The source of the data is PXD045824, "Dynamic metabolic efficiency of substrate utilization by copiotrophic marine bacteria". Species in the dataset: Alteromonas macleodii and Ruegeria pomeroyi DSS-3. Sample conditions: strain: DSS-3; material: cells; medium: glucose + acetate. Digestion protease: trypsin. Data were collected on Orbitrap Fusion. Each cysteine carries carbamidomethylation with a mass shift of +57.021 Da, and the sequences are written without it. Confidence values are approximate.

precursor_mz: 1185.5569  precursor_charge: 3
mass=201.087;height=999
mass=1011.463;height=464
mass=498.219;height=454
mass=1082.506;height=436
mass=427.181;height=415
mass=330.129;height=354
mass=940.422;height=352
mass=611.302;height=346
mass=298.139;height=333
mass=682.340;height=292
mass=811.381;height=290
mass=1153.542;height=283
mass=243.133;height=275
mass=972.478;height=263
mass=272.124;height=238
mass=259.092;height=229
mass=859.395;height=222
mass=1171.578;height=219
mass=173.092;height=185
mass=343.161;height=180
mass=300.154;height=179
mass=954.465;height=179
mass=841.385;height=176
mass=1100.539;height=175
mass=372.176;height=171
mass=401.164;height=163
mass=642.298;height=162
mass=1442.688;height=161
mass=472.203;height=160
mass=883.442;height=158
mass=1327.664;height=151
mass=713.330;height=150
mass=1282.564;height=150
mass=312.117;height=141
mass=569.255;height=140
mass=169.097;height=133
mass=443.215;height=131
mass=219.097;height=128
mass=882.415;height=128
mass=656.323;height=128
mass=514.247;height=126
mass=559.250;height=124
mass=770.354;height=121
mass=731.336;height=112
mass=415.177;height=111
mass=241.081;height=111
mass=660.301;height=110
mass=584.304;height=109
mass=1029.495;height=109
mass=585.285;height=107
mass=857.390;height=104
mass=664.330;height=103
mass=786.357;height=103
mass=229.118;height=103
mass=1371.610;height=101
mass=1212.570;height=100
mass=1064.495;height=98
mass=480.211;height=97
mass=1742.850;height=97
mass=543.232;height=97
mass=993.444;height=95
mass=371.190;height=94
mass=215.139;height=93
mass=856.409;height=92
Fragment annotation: 219.097 y2 +EA | 1371.610 y14 | 371.190 b4 | 559.250 b6 +GM | 660.301 b7 +T | 731.336 b8 +A | 859.395 b9 +Q | 972.478 b10 +L | 1029.495 b11 +G | 1100.539 b12 +A | 1171.578 b13 +A | 1327.664 b15 +GV | 1442.688 b16 +D | 201.087 y2-H2O | 272.124 y3-H2O | 343.161 y4-H2O | 543.232 y6-H2O | 856.409 y9-H2O | 713.330 b8-H2O | 841.385 b9-H2O | 954.465 b10-H2O | 298.139 internal EAP | 300.154 internal ALD | 312.117 internal EEA-H2O | 330.129 internal EEA | 372.176 internal ELE | 401.164 internal AEEA | 427.181 internal EEAP | 443.215 internal LEEA | 498.219 internal PAEEA | 611.302 internal PAEEAL
Best match: AALDGMTAQLGAAGVDLGELEEAPAEEALAEEAAAEA - 0.90
PTMs: none; Chemical formula: C149H240N38O60S; Calculated mass: 3553.6618 Da; Precursor error: -3.6 ppm; Explained intensity: 55%; Order not fixed by the main ion series: A1-D4, G5-M6, G14-V15, L17-A23, P24-A35, E36-A37